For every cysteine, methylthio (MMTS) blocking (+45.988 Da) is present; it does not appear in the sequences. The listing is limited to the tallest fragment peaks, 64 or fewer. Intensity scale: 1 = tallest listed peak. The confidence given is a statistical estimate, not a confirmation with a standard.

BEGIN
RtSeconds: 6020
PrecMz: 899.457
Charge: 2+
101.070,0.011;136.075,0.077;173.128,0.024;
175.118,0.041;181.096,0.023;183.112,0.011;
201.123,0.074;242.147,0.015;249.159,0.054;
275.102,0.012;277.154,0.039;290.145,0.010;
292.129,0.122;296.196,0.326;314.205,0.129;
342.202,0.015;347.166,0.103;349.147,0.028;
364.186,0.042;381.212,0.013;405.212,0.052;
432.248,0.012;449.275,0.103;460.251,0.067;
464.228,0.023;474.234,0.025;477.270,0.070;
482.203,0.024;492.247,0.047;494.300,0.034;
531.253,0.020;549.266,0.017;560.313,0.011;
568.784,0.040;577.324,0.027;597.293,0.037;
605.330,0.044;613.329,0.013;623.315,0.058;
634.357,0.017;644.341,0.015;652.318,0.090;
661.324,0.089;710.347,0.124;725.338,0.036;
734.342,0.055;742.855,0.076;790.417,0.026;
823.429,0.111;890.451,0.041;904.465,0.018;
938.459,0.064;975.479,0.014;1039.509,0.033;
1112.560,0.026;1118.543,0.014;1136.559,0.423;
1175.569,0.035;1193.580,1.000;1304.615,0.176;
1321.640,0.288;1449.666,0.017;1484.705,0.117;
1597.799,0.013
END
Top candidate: unassigned
Measured neutral mass: 1796.899 Da

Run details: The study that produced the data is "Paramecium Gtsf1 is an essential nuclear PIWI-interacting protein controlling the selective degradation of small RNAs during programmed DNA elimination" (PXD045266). The sample originates from Paramecium triaurelia. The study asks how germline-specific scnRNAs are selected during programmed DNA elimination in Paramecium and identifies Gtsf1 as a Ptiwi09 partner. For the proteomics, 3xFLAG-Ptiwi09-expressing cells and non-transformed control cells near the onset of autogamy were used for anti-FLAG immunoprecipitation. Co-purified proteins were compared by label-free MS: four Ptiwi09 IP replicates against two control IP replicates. Enzyme used for proteolysis: trypsin. Source instrument: LTQ Orbitrap Elite.